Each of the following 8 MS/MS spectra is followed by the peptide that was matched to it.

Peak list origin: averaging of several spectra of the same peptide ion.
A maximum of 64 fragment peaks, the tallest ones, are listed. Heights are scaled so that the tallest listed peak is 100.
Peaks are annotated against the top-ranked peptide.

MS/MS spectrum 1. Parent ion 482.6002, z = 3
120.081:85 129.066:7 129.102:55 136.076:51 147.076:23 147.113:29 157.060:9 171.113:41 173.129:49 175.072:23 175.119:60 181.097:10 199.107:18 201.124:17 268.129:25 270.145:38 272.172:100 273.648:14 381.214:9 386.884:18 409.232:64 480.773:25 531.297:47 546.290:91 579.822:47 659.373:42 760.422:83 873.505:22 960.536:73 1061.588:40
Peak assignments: 175.119 = y1 +R, 272.172 = y2 +P, 409.232 = y3 +H, 546.290 = y4 +H, 273.648 = y4++, 659.373 = y5 +I, 760.422 = y6 +T, 873.505 = y7 +L, 960.536 = y8 +S, 480.773 = y8++, 1061.588 = y9 +T, 531.297 = y9++, 579.822 = y10++ +P, 386.884 = y10+++, 175.072 = b2 +SS, 157.060 = b2-H2O, 270.145 = b3-H2O, 147.076 = a2, 171.113 = int. PT-CO, 173.129 = int. SL-CO, 181.097 = int. PT-H2O, 199.107 = int. PT, 201.124 = int. SL
Possible identities:
  SSLPTSLTIHHPR	very high

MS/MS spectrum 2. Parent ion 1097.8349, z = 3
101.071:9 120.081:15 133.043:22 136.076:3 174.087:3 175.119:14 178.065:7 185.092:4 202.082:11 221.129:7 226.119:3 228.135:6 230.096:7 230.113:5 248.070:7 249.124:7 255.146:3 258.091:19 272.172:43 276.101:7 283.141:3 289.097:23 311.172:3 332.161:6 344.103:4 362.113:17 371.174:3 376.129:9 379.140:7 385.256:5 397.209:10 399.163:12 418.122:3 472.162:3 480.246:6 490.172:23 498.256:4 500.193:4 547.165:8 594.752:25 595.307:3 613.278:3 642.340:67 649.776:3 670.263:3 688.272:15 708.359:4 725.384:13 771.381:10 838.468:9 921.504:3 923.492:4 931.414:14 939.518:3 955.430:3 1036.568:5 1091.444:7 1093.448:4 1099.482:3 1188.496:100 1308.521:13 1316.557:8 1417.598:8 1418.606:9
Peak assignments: 175.119 = y1 +R, 272.172 = y2 +P, 385.256 = y3 +L, 642.340 = y5 +PC(cam), 771.381 = y6 +E, 931.414 = y7 +C(cam), 1091.444 = y8 +C(cam), 1188.496 = y9 +P, 594.752 = y9++, 1316.557 = y10 +Q, 1417.598 = y11 +T, 202.082 = b2 +NS, 362.113 = b3 +C(cam), 490.172 = b4 +Q, 688.272 = b6 +PT, 955.430 = b9 +PGL, 255.146 = y2-NH3, 649.776 = y10-H2O++, 344.103 = b3-H2O, 472.162 = b4-H2O, 670.263 = b6-H2O, 174.087 = a2, 221.129 = int. TF-CO, 226.119 = int. QP, 228.135 = int. LN, 230.096 = int. PC(cam)-CO, 230.113 = int. TQ, 248.070 = int. SC(cam), 249.124 = int. TF, 258.091 = int. PC(cam), 289.097 = int. C(cam)Q, 371.174 = int. PC(cam)L, 376.129 = int. SC(cam)Q, 397.209 = int. PGLE, 418.122 = int. PC(cam)C(cam), 498.256 = int. PGLET, 547.165 = int. PC(cam)C(cam)E, 595.307 = int. PTPGLE, 101.071 = imm. Q, 120.081 = imm. F, 133.043 = imm. C(cam), 1418.606 = y11 isotope
Possible identities:
  NSC(cam)QPTPGLETLNLTTFTQPC(cam)C(cam)EPC(cam)LPR	very high

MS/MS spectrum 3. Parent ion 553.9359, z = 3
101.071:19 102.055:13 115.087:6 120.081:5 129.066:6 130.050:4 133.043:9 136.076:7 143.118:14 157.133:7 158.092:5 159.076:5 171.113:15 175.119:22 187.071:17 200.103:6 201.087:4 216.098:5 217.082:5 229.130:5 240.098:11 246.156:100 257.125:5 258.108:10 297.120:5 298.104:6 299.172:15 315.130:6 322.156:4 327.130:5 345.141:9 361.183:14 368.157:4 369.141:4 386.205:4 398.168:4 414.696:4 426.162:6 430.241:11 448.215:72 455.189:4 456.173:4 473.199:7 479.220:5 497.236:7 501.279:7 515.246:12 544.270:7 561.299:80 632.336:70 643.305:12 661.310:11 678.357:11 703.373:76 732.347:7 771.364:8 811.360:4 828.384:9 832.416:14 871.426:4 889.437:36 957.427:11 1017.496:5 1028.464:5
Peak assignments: 175.119 = y1 +R, 246.156 = y2 +A, 361.183 = y3 +D, 448.215 = y4 +S, 561.299 = y5 +L, 632.336 = y6 +A, 703.373 = y7 +A, 832.416 = y8 +E, 889.437 = y9 +G, 1017.496 = y10 +Q, 171.113 = b2 +VA, 299.172 = b3 +Q, 386.205 = b4 +S, 515.246 = b5 +E, 643.305 = b6 +Q, 771.364 = b7 +Q, 828.384 = b8 +G, 957.427 = b9 +E, 1028.464 = b10 +A, 158.092 = y1-NH3, 229.130 = y2-NH3, 216.098 = y4-NH3++, 544.270 = y5-NH3, 871.426 = y9-H2O, 497.236 = b5-H2O, 811.360 = b8-NH3, 143.118 = a2, 159.076 = int. GE-CO, 187.071 = int. GE, 200.103 = int. AQ, 201.087 = int. EA, 217.082 = int. SE, 240.098 = int. EQ-H2O, 257.125 = int. QQ, 258.108 = int. EQ, 297.120 = int. QGE-H2O, 315.130 = int. QGE, 327.130 = int. QSE-H2O, 345.141 = int. QSE, 473.199 = int. QSEQ, 101.071 = imm. Q, 102.055 = imm. E
Possible identities:
  VAQSEQQGEAALSDAR	very high

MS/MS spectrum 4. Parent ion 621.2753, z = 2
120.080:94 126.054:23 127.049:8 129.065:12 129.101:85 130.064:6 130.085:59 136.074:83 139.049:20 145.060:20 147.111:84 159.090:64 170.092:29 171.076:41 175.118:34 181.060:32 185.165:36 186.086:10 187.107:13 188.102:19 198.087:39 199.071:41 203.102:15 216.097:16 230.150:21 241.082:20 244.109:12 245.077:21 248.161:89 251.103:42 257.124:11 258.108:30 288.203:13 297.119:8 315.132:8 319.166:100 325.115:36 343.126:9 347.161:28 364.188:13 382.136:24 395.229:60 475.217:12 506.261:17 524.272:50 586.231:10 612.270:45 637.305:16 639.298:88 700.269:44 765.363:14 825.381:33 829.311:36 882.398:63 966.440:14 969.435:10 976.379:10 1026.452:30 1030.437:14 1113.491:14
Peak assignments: 147.111 = y1 +K, 248.161 = y2 +T, 395.229 = y3 +F, 524.272 = y4 +E, 639.298 = y5 +D, 825.381 = y6 +W, 882.398 = y7 +G, 969.435 = y8 +S, 1026.452 = y9 +G, 1113.491 = y10 +S, 216.097 = b2 +QS, 129.101 = y1-H2O, 130.085 = y1-NH3, 230.150 = y2-H2O, 506.261 = y4-H2O, 198.087 = b2-H2O, 199.071 = b2-NH3, 343.126 = b4-NH3, 586.231 = b6-NH3, 700.269 = b7-H2O, 829.311 = b8-H2O, 976.379 = b9-H2O, 188.102 = a2, 612.270 = precursor-H2O++, 127.049 = int. SG-H2O, 145.060 = int. SG, 244.109 = int. GW, 245.077 = int. DE, 120.080 = imm. F, 159.090 = imm. W
Possible identities:
  QSGSGWDEFTK	very high

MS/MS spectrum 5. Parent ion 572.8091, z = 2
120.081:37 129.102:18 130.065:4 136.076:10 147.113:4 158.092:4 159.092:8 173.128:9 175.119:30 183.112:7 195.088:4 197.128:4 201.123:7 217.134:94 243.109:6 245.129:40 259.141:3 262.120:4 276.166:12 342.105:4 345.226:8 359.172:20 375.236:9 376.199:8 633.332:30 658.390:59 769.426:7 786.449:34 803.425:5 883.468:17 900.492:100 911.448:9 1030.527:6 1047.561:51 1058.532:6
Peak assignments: 175.119 = y1 +R, 276.166 = y2 +T, 375.236 = y3 +V, 658.390 = y6 +SPV, 786.449 = y7 +Q, 900.492 = y8 +N, 1047.561 = y9 +F, 245.129 = b2 +PF, 359.172 = b3 +N, 158.092 = y1-NH3, 259.141 = y2-NH3, 769.426 = y7-NH3, 883.468 = y8-NH3, 1030.527 = y9-NH3, 217.134 = a2, 173.128 = int. VT-CO, 183.112 = int. VT-H2O, 197.128 = int. PV, 201.123 = int. VT, 243.109 = int. NQ, 262.120 = int. FN, 120.081 = imm. F
Possible identities:
  PFNQSPVVTR	very high

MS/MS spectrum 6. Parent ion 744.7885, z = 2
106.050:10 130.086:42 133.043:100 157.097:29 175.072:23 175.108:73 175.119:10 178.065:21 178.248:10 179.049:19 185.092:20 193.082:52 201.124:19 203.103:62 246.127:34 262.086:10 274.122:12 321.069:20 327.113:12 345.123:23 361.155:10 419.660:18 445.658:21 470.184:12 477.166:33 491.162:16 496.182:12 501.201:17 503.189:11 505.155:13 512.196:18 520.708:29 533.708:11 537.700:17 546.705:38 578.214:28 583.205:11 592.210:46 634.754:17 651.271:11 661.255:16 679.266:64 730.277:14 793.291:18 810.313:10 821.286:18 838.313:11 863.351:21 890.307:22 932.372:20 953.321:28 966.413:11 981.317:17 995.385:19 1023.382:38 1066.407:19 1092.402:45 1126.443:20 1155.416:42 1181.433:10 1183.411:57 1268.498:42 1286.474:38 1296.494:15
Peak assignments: 106.050 = y1 +S, 193.082 = y2 +S, 810.313 = y7, 966.413 = y8 +R, 1126.443 = y9 +C(cam), 1286.474 = y10 +C(cam), 203.103 = b2 +TT, 679.266 = b5 +C(cam)C(cam)R, 863.351 = b7 +PS, 1023.382 = b8 +C(cam), 512.196 = b8++, 1183.411 = b9 +C(cam), 592.210 = b9++, 1296.494 = b10 +I, 175.072 = y2-H2O, 185.092 = b2-H2O, 345.123 = b3-H2O, 505.155 = b4-H2O, 661.255 = b5-H2O, 503.189 = b8-H2O++, 583.205 = b9-H2O++, 175.108 = a2, 651.271 = a5, 995.385 = a8, 1155.416 = a9, 1268.498 = a10, 201.124 = int. IS, 246.127 = int. C(cam)I-CO, 262.086 = int. TC(cam), 274.122 = int. C(cam)I, 321.069 = int. C(cam)C(cam), 361.155 = int. C(cam)IS, 477.166 = int. C(cam)C(cam)R, 578.214 = int. TC(cam)C(cam)R, 133.043 = imm. C(cam)
Possible identities:
  TTC(cam)C(cam)RPSC(cam)C(cam)ISS	very high

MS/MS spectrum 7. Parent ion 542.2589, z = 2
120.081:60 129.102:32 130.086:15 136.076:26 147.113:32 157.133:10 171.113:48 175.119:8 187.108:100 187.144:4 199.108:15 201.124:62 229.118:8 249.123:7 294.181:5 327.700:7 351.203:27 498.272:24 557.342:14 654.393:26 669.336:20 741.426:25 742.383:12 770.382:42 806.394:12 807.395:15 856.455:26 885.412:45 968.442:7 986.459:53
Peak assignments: 147.113 = y1 +K, 294.181 = y2 +F, 351.203 = y3 +G, 498.272 = y4 +F, 669.336 = y6 +GN, 770.382 = y7 +T, 885.412 = y8 +D, 986.459 = y9 +T, 199.108 = b2 +PT, 129.102 = y1-H2O, 130.086 = y1-NH3, 968.442 = y9-H2O, 171.113 = a2, 120.081 = imm. F
Possible identities:
  PTDTGNFGFK	very high

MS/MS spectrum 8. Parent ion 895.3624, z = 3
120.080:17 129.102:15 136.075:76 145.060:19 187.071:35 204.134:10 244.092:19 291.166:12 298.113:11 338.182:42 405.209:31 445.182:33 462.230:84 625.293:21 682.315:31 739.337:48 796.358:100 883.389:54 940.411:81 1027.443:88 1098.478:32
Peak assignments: 204.134 = y2 +GK, 291.166 = y3 +S, 405.209 = y5 +GG, 462.230 = y6 +G, 625.293 = y7 +Y, 682.315 = y8 +G, 739.337 = y9 +G, 796.358 = y10 +G, 883.389 = y11 +S, 940.411 = y12 +G, 1027.443 = y13 +S, 1098.478 = y14 +A, 129.102 = y1-H2O, 298.113 = b5-H2O, 445.182 = b6-H2O, 145.060 = int. GS, 187.071 = int. GE, 244.092 = int. GGE, 120.080 = imm. F, 136.075 = imm. Y
Possible identities:
  GGGSGFGGESGGSYGGGEEASGSGGGYGGGSGK	high

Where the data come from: Taxon: Homo sapiens. The technique used to fragment the peptides was HCD.